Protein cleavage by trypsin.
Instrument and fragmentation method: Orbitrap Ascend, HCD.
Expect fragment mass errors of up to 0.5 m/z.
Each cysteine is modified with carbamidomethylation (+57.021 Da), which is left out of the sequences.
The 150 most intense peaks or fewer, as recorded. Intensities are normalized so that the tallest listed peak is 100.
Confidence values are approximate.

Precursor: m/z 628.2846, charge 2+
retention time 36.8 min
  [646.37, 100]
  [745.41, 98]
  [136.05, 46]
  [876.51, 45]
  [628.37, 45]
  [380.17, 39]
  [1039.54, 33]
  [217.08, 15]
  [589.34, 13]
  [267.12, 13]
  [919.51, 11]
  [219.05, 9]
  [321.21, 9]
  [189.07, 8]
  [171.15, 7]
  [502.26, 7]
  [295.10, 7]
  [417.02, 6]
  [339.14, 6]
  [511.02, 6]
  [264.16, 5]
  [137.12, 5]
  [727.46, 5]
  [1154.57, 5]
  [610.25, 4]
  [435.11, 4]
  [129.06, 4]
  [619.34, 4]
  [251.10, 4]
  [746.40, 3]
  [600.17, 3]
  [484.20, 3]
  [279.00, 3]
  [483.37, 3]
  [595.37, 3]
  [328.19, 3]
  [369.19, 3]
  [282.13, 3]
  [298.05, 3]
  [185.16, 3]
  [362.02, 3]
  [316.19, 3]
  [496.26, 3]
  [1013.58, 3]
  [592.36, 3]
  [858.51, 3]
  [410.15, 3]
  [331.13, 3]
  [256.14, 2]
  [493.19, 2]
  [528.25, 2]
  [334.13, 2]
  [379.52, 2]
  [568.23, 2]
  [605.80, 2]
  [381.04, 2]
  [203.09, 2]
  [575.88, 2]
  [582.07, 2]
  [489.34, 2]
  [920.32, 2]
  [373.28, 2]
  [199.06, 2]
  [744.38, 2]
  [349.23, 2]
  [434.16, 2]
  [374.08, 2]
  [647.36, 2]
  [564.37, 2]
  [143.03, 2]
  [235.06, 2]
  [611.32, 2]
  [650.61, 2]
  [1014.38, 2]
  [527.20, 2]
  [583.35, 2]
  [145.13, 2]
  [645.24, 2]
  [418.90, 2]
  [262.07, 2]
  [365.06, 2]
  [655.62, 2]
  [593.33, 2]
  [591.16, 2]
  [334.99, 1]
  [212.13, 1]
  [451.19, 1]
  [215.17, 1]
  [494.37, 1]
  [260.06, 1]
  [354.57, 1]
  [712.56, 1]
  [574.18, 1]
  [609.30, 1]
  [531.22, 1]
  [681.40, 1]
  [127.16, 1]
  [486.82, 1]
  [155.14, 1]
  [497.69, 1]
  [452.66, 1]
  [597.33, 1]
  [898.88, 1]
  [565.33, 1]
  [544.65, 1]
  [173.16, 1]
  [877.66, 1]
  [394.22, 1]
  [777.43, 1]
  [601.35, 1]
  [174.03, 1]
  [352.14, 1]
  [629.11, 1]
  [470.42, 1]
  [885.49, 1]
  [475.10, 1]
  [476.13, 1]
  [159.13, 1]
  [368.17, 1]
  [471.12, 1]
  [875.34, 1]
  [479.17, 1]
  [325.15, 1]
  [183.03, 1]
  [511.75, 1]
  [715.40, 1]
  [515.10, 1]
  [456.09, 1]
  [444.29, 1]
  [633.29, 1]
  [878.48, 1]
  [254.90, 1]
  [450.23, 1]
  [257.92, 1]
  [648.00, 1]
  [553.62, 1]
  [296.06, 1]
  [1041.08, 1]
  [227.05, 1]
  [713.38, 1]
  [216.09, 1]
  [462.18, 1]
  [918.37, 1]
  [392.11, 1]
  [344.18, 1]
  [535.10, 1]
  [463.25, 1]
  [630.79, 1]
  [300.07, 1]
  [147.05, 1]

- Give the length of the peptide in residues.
  11 residues long.

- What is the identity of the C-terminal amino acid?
  Arginine (R).

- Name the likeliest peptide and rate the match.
  TDYMVGSYGPR(+10)
Probability: 99%
Next best: -

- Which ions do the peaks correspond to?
  185.16 is y1; 282.13 is y2; 339.14 is y3; 502.26 is y4; 589.34 is y5; 646.37 is y6; 745.41 is y7; 876.51 is y8; 1039.54 is y9; 1154.57 is y10; 217.08 is b2; 380.17 is b3; 610.25 is b5; 264.16 is y2-H2O; 321.21 is y3-H2O; 484.20 is y4-H2O; 727.46 is y7-H2O; 858.51 is y8-H2O; 493.19 is b4-H2O; 592.36 is b5-H2O; 189.07 is a2; 619.34 is precursor-H2O 2+; 136.05 is imm(Y); 381.04 is b3 iso1; 611.32 is b5 iso1; 647.36 is y6 iso1; 746.40 is y7 iso1; 877.66 is y8 iso1

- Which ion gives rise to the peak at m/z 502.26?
  m/z 502.26, ion y4, the last 4 residues (YGPR), charge 1+.

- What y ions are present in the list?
  y1, y2, y3, y4, y5, y6, y7, y8, y9 and y10.

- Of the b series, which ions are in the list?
  b2, b3 and b5.

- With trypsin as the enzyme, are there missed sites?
  No missed cleavages.